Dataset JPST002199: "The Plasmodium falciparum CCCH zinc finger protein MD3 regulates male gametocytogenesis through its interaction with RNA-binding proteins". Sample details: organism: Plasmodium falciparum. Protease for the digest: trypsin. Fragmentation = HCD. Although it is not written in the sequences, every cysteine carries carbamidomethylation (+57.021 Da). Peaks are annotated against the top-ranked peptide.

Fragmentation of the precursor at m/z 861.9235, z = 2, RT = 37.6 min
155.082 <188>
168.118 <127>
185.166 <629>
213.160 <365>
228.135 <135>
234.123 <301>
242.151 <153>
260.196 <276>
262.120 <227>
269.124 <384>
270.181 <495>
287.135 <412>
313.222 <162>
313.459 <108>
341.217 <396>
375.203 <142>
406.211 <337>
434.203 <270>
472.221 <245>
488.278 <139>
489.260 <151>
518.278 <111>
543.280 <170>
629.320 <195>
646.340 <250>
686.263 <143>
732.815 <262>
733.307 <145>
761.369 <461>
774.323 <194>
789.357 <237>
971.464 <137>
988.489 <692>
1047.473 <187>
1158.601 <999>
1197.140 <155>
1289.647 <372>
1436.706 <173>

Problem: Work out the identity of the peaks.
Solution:
y10	1158.601
y8	988.489
y6	761.369
b3	287.135
int(INI)	341.217
b3-H2O	269.124
y11	1289.647
a4	406.211
int(NF-CO)	234.123
y2	260.196
b4	434.203
y5	646.340
int(NF)	262.120
y5-NH3	629.320
b2-H2O	155.082
y12	1436.706
y8-NH3	971.464
int(IN)	228.135
y4	518.278

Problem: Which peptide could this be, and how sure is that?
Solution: ATNFMGINIDQEELK
Match confidence: firm, 99%

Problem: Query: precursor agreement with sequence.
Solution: m/z (calc) = 861.9220; error = +1.7 ppm.

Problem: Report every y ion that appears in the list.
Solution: y2, y4, y5, y6, y8, y10, y11 and y12.